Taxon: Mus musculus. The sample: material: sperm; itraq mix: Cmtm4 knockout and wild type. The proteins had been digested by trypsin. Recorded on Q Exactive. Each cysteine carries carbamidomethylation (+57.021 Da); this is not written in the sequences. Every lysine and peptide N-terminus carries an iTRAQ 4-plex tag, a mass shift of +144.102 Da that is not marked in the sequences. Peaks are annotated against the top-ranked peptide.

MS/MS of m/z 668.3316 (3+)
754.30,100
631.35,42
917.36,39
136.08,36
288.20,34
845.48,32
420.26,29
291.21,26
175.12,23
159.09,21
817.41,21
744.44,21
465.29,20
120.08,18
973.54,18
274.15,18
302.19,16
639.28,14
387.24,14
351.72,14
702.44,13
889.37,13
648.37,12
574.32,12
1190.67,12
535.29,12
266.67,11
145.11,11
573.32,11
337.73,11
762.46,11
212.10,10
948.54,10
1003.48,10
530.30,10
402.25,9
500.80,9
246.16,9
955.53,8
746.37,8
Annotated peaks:
m/z 175.12: y1
m/z 530.30: y4
m/z 631.35: y5
m/z 744.44: y6
m/z 845.48: y7
m/z 973.54: y8
m/z 639.28: b4
m/z 754.30: b5
m/z 917.36: b6
m/z 955.53: y8-H2O
m/z 889.37: a6
m/z 136.08: immonium Y
m/z 145.11: intact tag
Peptide call: YSEDDYLQTITNIQR
Certainty: 99%
Formula: C84[13C]3H135N22[15N]O31; Calculated monoisotopic mass: 2001.9765 Da; Precursor mass error: -1.8 ppm; Explained intensity: 48%; Bonds covered: 9 of 14; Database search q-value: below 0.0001; Protein's organism: Mus musculus; Precursor neutral mass: 2001.973 Da; Residues whose order the peaks leave open: Y1-D4, N12-Q14